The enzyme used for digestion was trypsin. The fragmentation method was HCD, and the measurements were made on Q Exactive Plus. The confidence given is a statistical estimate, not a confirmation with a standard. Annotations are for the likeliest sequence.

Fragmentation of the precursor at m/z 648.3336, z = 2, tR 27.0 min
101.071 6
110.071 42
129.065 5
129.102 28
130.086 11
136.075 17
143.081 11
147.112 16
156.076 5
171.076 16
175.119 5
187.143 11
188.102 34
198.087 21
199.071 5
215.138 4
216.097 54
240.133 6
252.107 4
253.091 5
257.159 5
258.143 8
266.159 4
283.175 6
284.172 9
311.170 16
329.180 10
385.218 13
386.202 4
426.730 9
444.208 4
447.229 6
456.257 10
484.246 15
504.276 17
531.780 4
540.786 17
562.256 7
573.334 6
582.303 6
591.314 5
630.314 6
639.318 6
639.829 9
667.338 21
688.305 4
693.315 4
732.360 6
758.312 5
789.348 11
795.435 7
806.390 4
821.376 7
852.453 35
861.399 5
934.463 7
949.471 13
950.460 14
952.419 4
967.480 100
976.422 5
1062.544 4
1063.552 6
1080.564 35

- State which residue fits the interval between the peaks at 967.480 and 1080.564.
  The residue mass of leucine or isoleucine (L/I) is 113.084, which matches the gap of 113.084.

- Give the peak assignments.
  147.112 -> y1; 504.276 -> y4; 667.338 -> y5; 795.435 -> y6; 852.453 -> y7; 426.730 -> y7++; 967.480 -> y8; 484.246 -> y8++; 1080.564 -> y9; 540.786 -> y9++; 591.314 -> y10++; 216.097 -> b2; 329.180 -> b3; 444.208 -> b4; 129.102 -> y1-H2O; 130.086 -> y1-NH3; 257.159 -> y2-H2O; 258.143 -> y2-NH3; 385.218 -> y3-H2O; 386.202 -> y3-NH3; 949.471 -> y8-H2O; 950.460 -> y8-NH3; 1062.544 -> y9-H2O; 531.780 -> y9-H2O++; 582.303 -> y10-H2O++; 198.087 -> b2-H2O; 199.071 -> b2-NH3; 311.170 -> b3-H2O; 188.102 -> a2; 639.318 -> p-H2O++; 187.143 -> int(TL-CO); 215.138 -> int(TL); 101.071 -> immonium Q; 136.075 -> immonium Y

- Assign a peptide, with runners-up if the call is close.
  NTLDGKYTQQK (almost certain)

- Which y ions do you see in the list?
  y1, y4, y5, y6, y7, y8, y9 and y10.